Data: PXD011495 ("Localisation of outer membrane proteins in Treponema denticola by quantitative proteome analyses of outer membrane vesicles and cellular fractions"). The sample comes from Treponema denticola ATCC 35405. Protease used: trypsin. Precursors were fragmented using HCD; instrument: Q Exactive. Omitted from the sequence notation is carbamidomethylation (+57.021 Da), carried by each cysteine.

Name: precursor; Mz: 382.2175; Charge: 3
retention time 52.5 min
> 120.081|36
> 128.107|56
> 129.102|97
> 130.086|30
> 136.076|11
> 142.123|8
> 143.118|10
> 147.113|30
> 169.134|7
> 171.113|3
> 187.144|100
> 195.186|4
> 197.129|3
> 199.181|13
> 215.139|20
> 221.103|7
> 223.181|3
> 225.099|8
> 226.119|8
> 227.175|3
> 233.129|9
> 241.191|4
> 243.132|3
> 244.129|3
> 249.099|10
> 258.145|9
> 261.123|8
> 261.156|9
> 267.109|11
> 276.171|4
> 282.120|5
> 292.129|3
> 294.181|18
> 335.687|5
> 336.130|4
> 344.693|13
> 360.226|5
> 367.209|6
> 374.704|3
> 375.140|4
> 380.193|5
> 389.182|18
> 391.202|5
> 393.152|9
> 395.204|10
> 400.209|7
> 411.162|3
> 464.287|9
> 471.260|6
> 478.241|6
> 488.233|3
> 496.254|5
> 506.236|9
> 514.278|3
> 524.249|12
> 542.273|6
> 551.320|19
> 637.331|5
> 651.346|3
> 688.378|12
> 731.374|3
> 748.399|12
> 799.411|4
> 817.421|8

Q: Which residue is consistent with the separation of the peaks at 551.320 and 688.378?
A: The gap comes to 137.058. The residue that fits is histidine (H), residue mass 137.059.

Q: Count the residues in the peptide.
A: 10 residues in total.

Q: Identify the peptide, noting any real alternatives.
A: TLIEHSGLFK - 0.99

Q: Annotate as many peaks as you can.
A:
m/z 120.081: immonium F
m/z 129.102: y(1)-H2O
m/z 130.086: y(1)-NH3
m/z 143.118: internal-GL-CO
m/z 147.113: y(1)
m/z 171.113: internal-GL
m/z 187.144: a(2)
m/z 197.129: b(2)-H2O
m/z 199.181: internal-LI-CO
m/z 215.139: b(2)
m/z 225.099: internal-HS
m/z 227.175: internal-LI
m/z 243.132: internal-IE
m/z 249.099: internal-EH-H2O
m/z 258.145: internal-SGL
m/z 267.109: internal-EH
m/z 276.171: y(2)-H2O
m/z 282.120: internal-HSG
m/z 294.181: y(2)
m/z 335.687: y(6)-H2O²⁺
m/z 344.693: y(6)²⁺
m/z 380.193: internal-IEH
m/z 395.204: internal-HSGL
m/z 400.209: y(7)-H2O²⁺
m/z 411.162: internal-EHSG
m/z 464.287: y(4)
m/z 551.320: y(5)
m/z 688.378: y(6)
m/z 799.411: y(7)-H2O
m/z 817.421: y(7)

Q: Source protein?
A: Citrate lyase alpha chain (citF, Q73M78), residues 249 to 258.

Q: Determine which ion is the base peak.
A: Ion a(2) is the peak at m/z 187.144: the first 2 residues (TL), charge 1+, minus CO.

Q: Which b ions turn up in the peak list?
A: b2.

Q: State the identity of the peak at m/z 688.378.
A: The ion y(6) gives the peak at m/z 688.378; it corresponds to the last 6 residues (HSGLFK), charge 1+.